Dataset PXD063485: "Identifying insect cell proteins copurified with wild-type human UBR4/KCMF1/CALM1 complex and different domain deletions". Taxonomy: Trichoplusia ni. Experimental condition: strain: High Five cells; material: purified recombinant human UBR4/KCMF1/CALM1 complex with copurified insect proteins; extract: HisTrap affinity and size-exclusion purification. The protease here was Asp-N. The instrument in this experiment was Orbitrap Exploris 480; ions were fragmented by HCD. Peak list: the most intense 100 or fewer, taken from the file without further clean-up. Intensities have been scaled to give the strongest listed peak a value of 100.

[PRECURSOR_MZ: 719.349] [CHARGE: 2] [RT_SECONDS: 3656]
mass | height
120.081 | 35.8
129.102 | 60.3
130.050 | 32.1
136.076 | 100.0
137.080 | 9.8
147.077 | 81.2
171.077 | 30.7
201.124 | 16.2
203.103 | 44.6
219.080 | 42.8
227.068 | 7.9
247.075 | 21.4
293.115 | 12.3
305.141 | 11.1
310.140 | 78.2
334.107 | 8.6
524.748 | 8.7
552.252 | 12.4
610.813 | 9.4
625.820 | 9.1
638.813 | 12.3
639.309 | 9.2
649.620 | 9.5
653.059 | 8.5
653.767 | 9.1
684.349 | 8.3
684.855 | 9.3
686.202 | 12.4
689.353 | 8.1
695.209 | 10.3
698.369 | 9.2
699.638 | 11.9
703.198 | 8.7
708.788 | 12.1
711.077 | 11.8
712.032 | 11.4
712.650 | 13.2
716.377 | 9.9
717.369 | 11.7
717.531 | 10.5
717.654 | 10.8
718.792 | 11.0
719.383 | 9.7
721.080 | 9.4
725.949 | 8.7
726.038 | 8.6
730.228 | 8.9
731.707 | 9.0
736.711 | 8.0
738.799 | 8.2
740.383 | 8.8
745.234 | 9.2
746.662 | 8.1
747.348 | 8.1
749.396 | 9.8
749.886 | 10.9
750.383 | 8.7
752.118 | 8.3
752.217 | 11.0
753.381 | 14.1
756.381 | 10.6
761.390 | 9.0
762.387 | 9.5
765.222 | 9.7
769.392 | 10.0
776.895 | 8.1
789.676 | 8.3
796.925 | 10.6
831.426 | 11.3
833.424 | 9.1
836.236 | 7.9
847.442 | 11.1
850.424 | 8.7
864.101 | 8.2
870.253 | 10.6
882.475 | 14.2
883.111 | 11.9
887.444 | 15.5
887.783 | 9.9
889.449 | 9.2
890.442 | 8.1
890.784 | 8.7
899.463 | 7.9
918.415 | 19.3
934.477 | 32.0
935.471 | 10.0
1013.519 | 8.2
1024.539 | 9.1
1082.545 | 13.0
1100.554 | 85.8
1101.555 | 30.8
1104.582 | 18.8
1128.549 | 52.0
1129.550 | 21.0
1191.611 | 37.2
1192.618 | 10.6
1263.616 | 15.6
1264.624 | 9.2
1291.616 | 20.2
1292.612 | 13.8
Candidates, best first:
1. DMSGLSRNGPIYQ [good, 90%]
Calculated monoisotopic mass: 1436.6718 Da | Backbone bonds with an ion: 8 of 12 | Species: Trichoplusia ni | Neutral mass: 1436.683 Da | Residues whose order the peaks leave open: D1-M2, G4-L5, N8-G9, P10-I11
Peak assignments: 136.076 immonium Y | 1100.554 a11 | 147.077 y1 | 310.140 y2 | 1128.549 b11 | 219.080 a2 | 1191.611 y11 | 130.050 y1-NH3 | 934.477 y8 | 1101.555 a11 isotope | 247.075 b2 | 1129.550 b11 isotope | 1291.616 b12 | 918.415 b9 | 1104.582 y10 | 1263.616 a12 | 1292.612 b12 isotope | 293.115 y2-NH3 | 847.442 y7 | 1192.618 y11 isotope | 137.080 immonium Y isotope | 1264.624 a12 isotope | 334.107 b3 | 747.348 b7